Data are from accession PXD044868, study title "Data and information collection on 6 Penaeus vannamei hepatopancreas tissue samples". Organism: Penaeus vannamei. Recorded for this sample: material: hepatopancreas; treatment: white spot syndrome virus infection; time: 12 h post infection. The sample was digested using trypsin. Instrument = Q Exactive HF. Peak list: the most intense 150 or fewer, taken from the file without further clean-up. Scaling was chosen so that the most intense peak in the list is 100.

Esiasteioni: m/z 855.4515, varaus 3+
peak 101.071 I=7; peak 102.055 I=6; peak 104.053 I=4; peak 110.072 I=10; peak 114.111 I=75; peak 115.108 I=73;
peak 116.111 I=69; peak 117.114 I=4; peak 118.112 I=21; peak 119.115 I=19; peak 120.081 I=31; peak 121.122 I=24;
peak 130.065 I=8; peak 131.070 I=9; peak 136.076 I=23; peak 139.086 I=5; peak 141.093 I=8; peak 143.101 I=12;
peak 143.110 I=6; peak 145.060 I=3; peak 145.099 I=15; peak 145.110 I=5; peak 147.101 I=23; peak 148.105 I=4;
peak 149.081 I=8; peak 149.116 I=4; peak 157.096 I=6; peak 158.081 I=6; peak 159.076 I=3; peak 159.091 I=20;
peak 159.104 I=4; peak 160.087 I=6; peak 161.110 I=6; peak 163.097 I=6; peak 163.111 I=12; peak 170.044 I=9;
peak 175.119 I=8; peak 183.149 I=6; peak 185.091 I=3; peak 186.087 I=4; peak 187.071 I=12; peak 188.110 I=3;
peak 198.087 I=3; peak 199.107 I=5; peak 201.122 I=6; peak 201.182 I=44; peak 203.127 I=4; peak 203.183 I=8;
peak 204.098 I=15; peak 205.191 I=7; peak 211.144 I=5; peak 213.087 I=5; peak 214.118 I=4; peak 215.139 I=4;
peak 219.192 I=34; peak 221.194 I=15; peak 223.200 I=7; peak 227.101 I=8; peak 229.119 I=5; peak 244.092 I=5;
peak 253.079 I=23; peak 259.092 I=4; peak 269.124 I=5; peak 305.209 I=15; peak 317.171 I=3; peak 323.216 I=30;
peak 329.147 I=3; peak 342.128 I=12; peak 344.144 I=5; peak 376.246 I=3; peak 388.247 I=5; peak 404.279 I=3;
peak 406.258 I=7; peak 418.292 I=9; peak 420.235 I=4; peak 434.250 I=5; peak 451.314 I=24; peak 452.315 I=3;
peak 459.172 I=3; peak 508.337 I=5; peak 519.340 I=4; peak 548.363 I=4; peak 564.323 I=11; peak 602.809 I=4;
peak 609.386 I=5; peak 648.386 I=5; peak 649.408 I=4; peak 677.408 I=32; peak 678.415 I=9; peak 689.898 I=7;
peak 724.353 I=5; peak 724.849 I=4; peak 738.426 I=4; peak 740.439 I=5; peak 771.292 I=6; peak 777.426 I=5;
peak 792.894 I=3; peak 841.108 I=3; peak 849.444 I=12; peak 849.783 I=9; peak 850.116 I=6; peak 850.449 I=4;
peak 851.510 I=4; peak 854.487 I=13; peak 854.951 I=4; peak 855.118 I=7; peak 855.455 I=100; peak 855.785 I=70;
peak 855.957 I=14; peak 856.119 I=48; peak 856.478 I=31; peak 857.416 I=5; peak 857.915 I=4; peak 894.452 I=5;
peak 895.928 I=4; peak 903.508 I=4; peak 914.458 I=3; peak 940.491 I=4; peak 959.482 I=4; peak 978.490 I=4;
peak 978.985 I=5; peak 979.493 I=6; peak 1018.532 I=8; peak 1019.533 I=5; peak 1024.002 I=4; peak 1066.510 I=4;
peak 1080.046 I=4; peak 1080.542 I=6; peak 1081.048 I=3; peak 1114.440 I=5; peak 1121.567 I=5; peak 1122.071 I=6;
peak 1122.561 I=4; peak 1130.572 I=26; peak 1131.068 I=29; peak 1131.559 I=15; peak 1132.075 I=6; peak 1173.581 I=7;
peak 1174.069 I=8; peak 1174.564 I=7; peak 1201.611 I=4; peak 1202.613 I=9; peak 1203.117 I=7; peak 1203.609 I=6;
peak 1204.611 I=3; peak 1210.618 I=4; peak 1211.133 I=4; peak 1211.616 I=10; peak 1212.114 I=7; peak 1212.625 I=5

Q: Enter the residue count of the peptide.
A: 16 residues in total.

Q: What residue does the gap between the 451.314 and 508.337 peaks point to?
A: The separation is 57.023, consistent with glycine (G) at residue mass 57.021.

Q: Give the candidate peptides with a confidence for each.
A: (itraq8)-TLEEYMDRIEELETGK(itraq8) - 99%

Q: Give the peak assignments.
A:
451.31	y1
508.34	y2
609.39	y3
738.43	y4
851.51	y5
689.90	y9^2
894.45	y12^2
1080.05	y15^2
406.26	b1
519.34	b2
648.39	b3
777.43	b4
940.49	b5
792.89	b10^2
857.42	b11^2
978.49	b13^2
849.44	precursor-H2O^3
102.06	immonium E
104.05	immonium M
136.08	immonium Y
305.21	tag ion
114.11	reporter ion
115.11	reporter ion
116.11	reporter ion
117.11	reporter ion
118.11	reporter ion
119.12	reporter ion
121.12	reporter ion
452.32	y1 M+1
849.78	precursor-H2O^3 M+1
850.12	precursor-H2O^3 M+2
850.45	precursor-H2O^3 M+3
857.92	b11^2 M+1
978.99	b13^2 M+1
979.49	b13^2 M+2
1080.54	y15^2 M+1
1081.05	y15^2 M+2

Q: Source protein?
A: Putative myosin heavy chain, non-muscle-like (C7M84_023302, A0A3R7MQU7), residues 1020 to 1035.

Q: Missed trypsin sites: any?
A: 1, on the C-terminal side of R8.

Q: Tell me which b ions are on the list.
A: b1, b2, b3, b4, b5, b10, b11 and b13.

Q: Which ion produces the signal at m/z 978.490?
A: The peak at m/z 978.490 comes from b13^2, that is, the first 13 residues (TLEEYMDRIEELE), charge 2+.